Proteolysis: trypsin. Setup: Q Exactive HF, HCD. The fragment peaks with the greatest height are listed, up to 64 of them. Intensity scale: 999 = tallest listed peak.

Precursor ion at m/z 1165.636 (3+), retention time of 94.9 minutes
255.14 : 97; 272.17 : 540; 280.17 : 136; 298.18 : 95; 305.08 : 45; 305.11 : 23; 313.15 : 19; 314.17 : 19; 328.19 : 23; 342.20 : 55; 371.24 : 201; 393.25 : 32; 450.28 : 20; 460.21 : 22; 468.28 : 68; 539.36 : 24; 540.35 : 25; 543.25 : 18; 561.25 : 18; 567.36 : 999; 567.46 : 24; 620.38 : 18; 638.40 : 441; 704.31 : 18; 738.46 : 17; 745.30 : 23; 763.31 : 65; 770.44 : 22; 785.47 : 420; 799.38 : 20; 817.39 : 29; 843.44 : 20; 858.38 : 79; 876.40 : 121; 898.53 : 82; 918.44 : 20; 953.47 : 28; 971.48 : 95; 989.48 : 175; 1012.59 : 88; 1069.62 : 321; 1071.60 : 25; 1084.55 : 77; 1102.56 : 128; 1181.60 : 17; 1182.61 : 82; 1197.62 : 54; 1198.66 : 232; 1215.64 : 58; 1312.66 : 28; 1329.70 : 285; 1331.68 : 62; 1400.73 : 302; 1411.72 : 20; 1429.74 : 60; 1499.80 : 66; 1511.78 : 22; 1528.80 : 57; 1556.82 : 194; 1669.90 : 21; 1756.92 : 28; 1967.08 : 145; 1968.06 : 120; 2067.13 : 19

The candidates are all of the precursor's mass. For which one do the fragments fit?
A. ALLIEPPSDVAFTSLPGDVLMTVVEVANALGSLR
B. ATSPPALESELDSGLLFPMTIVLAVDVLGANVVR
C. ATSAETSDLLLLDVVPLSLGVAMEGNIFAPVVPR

Selected: C, ATSAETSDLLLLDVVPLSLGVAMEGNIFAPVVPR. A count of matched b and y ions gives 2 for A, 0 for B and 24 for C.

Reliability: almost certain
Assignments: 272.17 y2; 371.24 y3; 567.36 y5; 638.40 y6; 785.47 y7; 1012.59 y9; 1069.62 y10; 1198.66 y11; 1329.70 y12; 1400.73 y13; 1499.80 y14; 1556.82 y15; 1669.90 y16; 1756.92 y17; 1967.08 y19; 460.21 b5; 561.25 b6; 763.31 b8; 876.40 b9; 989.48 b10; 1102.56 b11; 1215.64 b12; 1429.74 b14; 1528.80 b15; 255.14 y2-NH3; 313.15 b4-H2O; 543.25 b6-H2O; 745.30 b8-H2O; 858.38 b9-H2O; 971.48 b10-H2O; 1084.55 b11-H2O; 1197.62 b12-H2O; 1312.66 b13-H2O; 1411.72 b14-H2O; 280.17 internal-PLS-H2O; 298.18 internal-PLS; 314.17 internal-DVV; 328.19 internal-LDV; 342.20 internal-DLL; 393.25 internal-PVVP; 468.28 internal-PLSLG